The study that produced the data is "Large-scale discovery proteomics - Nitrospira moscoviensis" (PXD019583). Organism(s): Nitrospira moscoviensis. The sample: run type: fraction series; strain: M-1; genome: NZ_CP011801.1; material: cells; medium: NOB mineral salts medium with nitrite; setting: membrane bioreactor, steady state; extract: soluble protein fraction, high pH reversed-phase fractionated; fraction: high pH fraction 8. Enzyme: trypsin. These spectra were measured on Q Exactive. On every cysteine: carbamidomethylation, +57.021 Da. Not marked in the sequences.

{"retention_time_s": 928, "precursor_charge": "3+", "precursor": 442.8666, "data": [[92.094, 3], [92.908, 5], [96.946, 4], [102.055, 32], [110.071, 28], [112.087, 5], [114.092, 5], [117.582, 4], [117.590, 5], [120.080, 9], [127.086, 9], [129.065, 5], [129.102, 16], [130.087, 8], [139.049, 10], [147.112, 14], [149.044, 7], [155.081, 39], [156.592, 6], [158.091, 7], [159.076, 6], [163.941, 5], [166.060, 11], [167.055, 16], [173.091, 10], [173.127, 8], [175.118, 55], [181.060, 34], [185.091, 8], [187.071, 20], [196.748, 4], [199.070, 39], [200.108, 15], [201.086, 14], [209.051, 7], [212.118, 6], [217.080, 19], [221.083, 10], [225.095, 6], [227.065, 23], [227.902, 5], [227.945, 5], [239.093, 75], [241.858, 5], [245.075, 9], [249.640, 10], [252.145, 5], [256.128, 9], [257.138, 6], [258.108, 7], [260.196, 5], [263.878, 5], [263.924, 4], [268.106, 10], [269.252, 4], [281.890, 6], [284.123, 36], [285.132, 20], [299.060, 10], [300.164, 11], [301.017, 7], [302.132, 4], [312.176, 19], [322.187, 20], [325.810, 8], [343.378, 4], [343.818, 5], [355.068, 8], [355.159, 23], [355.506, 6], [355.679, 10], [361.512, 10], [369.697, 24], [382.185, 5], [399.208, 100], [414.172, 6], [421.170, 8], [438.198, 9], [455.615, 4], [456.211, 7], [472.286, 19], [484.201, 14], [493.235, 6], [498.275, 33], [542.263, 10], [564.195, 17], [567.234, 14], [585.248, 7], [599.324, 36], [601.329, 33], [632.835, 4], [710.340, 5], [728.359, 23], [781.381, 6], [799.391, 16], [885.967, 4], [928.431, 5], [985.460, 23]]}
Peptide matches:
* EDPGEAETVSHR (0.99)
Modifications: none | Chemical formula: C53H83N17O23 | Calculated monoisotopic mass: 1325.5848 Da | Precursor mass error: -5.1 ppm | Backbone bonds with an ion: 10 of 11 | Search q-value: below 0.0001 | Protein's organism: Nitrospira moscoviensis | Residues whose order the peaks leave open: E1-D2
Fragment assignments: 102.055 is a1 | 110.071 is imm. H | 112.087 is imm. R-NH3 | 156.592 is y2^2+ | 158.091 is y1-NH3 | 175.118 is y1 | 200.108 is y3^2+ | 217.080 is a2 | 227.065 is b2-H2O | 245.075 is b2 | 249.640 is y4^2+ | 258.108 is int GEA | 284.123 is int PGE | 300.164 is y5^2+ | 302.132 is int AET | 312.176 is y2 | 355.159 is int PGEA | 355.679 is y6-H2O^2+ | 361.512 is y10^3+ | 382.185 is y3-NH3 | 399.208 is y3 | 456.211 is y8-NH3^2+ | 484.201 is int PGEAE | 493.235 is y9^2+ | 498.275 is y4 | 585.248 is int PGEAET | 599.324 is y5 | 728.359 is y6 | 781.381 is y7-H2O | 799.391 is y7 | 928.431 is y8 | 985.460 is y9